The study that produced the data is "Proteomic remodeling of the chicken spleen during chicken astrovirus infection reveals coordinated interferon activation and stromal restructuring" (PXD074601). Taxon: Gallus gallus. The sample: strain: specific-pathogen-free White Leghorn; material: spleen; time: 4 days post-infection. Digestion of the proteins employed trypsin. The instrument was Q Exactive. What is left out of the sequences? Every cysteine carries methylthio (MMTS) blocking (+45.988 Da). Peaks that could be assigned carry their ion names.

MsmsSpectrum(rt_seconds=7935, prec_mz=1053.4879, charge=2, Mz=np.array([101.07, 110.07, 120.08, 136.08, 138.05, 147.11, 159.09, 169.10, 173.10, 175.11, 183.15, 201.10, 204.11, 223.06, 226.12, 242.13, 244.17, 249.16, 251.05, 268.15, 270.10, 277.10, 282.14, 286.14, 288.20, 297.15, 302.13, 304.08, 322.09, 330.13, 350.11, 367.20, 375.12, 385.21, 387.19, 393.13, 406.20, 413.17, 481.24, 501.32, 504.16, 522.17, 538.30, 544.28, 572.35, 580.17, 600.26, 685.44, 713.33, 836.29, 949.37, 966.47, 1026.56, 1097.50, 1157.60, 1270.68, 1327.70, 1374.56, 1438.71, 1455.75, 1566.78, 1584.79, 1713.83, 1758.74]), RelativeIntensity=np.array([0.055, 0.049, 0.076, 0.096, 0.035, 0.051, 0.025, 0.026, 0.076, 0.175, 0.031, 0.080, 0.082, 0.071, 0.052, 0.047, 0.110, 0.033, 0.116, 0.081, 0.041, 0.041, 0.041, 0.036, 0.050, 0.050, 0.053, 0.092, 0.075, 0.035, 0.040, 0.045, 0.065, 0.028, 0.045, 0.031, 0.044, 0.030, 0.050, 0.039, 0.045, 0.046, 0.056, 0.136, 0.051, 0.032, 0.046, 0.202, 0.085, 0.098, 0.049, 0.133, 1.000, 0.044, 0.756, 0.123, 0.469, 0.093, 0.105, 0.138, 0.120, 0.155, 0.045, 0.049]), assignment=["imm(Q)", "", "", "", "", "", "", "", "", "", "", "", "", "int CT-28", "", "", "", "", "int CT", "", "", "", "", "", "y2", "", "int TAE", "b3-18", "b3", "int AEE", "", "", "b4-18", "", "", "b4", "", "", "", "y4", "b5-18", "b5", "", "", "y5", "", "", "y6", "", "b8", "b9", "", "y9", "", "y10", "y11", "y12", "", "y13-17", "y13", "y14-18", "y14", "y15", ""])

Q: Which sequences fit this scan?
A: ACTAEEQGIMPEDLANVIR (confidence 99%)

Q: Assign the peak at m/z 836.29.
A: m/z 836.29, ion b8, the first 8 residues (ACTAEEQG), charge 1+.

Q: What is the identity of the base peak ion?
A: m/z 1026.56 corresponds to y9, i.e. the last 9 residues (PEDLANVIR), charge 1+.

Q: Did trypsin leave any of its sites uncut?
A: Count: 0.